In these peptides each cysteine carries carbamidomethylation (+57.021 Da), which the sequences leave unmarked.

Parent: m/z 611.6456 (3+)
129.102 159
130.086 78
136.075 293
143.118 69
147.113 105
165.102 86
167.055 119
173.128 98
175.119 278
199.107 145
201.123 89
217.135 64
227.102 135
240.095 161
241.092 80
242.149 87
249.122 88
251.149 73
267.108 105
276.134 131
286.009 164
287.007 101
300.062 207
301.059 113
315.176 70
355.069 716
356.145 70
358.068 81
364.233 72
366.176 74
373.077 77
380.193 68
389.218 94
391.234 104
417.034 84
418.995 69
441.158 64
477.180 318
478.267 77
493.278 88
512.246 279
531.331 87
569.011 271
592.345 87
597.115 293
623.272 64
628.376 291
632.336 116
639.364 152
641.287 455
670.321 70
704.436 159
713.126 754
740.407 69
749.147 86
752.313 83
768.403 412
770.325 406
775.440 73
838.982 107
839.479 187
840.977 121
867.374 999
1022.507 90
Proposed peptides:
  FQLLHEVVPEESSYR, secure, 99%
Mods: none
Molecular formula: C83H125N21O26
Theoretical neutral mass: 1831.9105 Da
Error: +2.5 ppm
Backbone bonds with an ion: 8 of 14
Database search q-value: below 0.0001
Organism: Schistosoma mansoni
Neutral mass: 1831.915 Da
Residues whose order the peaks leave open: F1-Q2, L4-H5, V7-P9, S12-Y14
Ions assigned:
129.102 159 ?
130.086 78 ?
136.075 293 imm(Y)
143.118 69 ?
147.113 105 ?
165.102 86 ?
167.055 119 ?
173.128 98 ?
175.119 278 y1
199.107 145 ?
201.123 89 ?
217.135 64 ?
227.102 135 ?
240.095 161 ?
241.092 80 ?
242.149 87 ?
249.122 88 ?
251.149 73 ?
267.108 105 ?
276.134 131 b2
286.009 164 ?
287.007 101 ?
300.062 207 ?
301.059 113 ?
315.176 70 ?
355.069 716 ?
356.145 70 int PEE
358.068 81 ?
364.233 72 int LLH
366.176 74 int HEV
373.077 77 ?
380.193 68 int LHE
389.218 94 b3
391.234 104 ?
417.034 84 ?
418.995 69 ?
441.158 64 ?
477.180 318 ?
478.267 77 ?
493.278 88 int LLHE
512.246 279 y4
531.331 87 ?
569.011 271 ?
592.345 87 ?
597.115 293 ?
623.272 64 y5-H2O
628.376 291 ?
632.336 116 ?
639.364 152 b5
641.287 455 y5
670.321 70 ?
704.436 159 ?
713.126 754 ?
740.407 69 a6
749.147 86 ?
752.313 83 y6-H2O
768.403 412 b6
770.325 406 y6
775.440 73 ?
838.982 107 ?
839.479 187 ?
840.977 121 ?
867.374 999 ?
1022.507 90 ?

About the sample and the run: Sampled organism(s): Schistosoma mansoni. Sample details: material: male head; time: adult, 45 days after mouse infection; sex: male. Enzyme: trypsin.